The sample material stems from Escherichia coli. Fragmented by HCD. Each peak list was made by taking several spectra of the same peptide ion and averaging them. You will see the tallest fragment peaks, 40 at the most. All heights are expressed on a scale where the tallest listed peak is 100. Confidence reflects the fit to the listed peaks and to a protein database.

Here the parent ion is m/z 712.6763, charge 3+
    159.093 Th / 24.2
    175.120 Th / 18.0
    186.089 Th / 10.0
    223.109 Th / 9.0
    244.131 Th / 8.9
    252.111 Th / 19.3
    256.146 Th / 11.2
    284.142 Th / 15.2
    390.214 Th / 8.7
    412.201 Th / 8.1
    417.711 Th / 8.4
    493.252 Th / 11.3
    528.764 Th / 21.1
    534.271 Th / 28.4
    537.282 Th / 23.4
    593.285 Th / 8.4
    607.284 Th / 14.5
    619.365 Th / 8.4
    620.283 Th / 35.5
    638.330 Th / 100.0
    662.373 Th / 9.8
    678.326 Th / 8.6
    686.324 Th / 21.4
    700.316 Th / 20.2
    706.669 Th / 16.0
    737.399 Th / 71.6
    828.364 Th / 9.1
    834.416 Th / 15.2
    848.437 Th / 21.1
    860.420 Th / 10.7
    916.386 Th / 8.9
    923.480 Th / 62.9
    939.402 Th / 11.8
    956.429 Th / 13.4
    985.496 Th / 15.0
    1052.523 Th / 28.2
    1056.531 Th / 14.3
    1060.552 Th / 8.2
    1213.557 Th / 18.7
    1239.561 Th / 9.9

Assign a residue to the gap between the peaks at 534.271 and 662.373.
The step is 128.102; lysine (K) has residue mass 128.095 and matches it.

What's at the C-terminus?
Arginine (R).

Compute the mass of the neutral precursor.
2135.007 Da, which is the difference m/z − 1.00728 multiplied by 3.

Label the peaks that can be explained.
immonium W 159.093, y1 175.120, y3 390.214, b7²⁺ 417.711, b4 534.271, y4 537.282, b10²⁺ 607.284, y5 638.330, b5 662.373, b11²⁺ 700.316, y6 737.399, b7 834.416, y7 923.480, y8 1052.523, b10 1213.557

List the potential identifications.
#1 DRYVKGDSYEWVTFNTR: 0.99

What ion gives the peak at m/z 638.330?
Ion y5 is the peak at m/z 638.330: the last 5 residues (TFNTR), charge 1+.

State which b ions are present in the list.
b4, b5, b7, b10 and b11.

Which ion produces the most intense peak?
The m/z 638.330 peak is y5, meaning the last 5 residues (TFNTR), charge 1+.